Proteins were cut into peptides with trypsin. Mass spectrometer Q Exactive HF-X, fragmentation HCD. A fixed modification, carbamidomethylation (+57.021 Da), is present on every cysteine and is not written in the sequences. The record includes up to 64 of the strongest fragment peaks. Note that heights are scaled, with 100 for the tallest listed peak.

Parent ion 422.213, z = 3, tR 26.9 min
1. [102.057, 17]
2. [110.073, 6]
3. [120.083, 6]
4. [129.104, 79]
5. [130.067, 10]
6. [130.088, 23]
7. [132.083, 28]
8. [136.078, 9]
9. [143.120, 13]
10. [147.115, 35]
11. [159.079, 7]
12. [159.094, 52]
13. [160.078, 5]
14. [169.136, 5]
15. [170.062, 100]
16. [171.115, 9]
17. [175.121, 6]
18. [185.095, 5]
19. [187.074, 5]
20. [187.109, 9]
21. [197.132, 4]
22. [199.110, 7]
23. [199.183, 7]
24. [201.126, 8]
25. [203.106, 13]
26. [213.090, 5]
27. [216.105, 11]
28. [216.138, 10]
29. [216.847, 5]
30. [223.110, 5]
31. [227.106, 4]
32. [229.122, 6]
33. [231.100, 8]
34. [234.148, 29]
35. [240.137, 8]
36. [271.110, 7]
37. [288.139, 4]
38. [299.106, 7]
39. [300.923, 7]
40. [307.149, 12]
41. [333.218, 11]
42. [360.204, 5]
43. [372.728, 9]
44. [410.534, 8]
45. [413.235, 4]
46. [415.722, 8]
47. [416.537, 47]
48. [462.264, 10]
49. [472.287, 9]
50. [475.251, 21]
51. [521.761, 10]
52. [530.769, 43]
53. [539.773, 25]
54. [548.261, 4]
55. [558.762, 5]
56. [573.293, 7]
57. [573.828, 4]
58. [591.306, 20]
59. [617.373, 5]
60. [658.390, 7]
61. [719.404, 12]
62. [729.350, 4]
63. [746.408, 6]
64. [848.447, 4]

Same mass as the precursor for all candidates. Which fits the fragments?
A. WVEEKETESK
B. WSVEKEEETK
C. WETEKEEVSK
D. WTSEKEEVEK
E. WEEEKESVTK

WETEKEEVSK, listed as C.

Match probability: 0.99
Interpreted peaks: 129.104: y1-18, 159.094: immonium W, 416.537: p-17^3, 530.769: y9-18^2, 147.115: y1, 234.148: y2, 539.773: y9^2, 130.088: y1-17, 475.251: y8^2, 591.306: y5, 102.057: immonium E, 203.106: int(ET-28), 719.404: y6, 333.218: y3, 216.138: y2-18, 462.264: y4, 187.109: int(VS), 415.722: y7-18^2, 201.126: int(EV-28), 231.100: int(ET), 573.293: y5-18, 229.122: int(EV), 360.204: y6^2, 213.090: int(ET-18), 848.447: y7, 288.139: a2